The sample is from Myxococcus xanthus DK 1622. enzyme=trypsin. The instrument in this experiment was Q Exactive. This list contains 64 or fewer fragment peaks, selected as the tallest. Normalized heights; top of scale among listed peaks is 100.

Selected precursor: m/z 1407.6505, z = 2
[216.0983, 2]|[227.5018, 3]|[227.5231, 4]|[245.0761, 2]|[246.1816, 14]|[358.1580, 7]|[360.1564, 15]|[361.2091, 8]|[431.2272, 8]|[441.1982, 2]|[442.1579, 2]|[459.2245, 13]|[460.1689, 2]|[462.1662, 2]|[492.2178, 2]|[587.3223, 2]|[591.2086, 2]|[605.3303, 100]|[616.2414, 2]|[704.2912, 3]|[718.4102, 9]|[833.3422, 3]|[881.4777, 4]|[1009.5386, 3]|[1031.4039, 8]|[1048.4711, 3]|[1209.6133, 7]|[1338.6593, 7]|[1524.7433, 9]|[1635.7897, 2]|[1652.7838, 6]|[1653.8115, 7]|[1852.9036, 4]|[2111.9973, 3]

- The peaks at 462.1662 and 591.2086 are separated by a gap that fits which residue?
  gap=129.0424; residue=glutamate (E); residue mass=129.0426

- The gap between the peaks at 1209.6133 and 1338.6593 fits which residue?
  The observed gap, 129.0460, agrees with the residue mass of glutamate (E), 129.0426.

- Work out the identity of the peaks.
  216.0983,internal SQ
245.0761,internal DE
246.1816,y2
360.1564,internal PFD
361.2091,y3
459.2245,internal PFDV
460.1689,internal SQDE
462.1662,b4
587.3223,y5-18
591.2086,b5
605.3303,y5
704.2912,b6
718.4102,y6
833.3422,b7
881.4777,y7
1009.5386,y8
1031.4039,b9-18
1209.6133,y10
1338.6593,y11
1524.7433,y12
1635.7897,y13-17
1652.7838,y13
1852.9036,y15

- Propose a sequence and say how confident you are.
  MSQDELEESIQWEAEQYIPFDVK
Confidence in the match: 0.99
Alternatives: n/a